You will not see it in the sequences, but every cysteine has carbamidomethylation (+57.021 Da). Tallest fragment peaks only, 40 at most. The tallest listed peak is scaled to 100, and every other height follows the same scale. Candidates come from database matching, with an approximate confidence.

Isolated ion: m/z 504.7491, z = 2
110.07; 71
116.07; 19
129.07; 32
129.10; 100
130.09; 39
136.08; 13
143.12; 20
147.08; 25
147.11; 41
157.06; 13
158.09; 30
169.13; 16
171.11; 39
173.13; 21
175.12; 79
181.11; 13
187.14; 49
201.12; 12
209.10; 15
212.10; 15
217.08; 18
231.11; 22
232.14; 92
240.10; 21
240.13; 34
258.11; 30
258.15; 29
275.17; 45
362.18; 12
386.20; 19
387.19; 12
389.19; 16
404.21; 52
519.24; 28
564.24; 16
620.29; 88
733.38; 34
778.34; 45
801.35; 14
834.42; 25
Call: SSTLTDEGAK
Assignment confidence: 99%
Other candidates: nothing close
Mods: none | Formula: C40H69N11O19 | Intensity explained: 45% | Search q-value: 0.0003 | Residues whose order the peaks leave open: G8-A9
Annotation: 129.10 [y1-H2O], 130.09 [y1-NH3], 147.08 [a2], 147.11 [y1], 157.06 [b2-H2O], 201.12 [y2-NH3], 258.11 [b3-H2O], 258.15 [y3-NH3], 275.17 [y3], 386.20 [y4-H2O], 387.19 [y4-NH3], 404.21 [y4], 519.24 [y5], 620.29 [y6], 733.38 [y7], 834.42 [y8]

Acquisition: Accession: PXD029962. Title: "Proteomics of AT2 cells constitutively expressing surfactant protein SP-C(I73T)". The origin of the sample is Mus musculus. Sample conditions: strain: C57BL/6J; material: isolated lung alveolar type 2 cells; genotype: Sftpc I73T knock-in with Emc3 deletion in AT2 cells (I73T/CreERT;Emc3 flox/flox). The digest was prepared with trypsin. MS/MS on Q Exactive HF, fragmentation by HCD.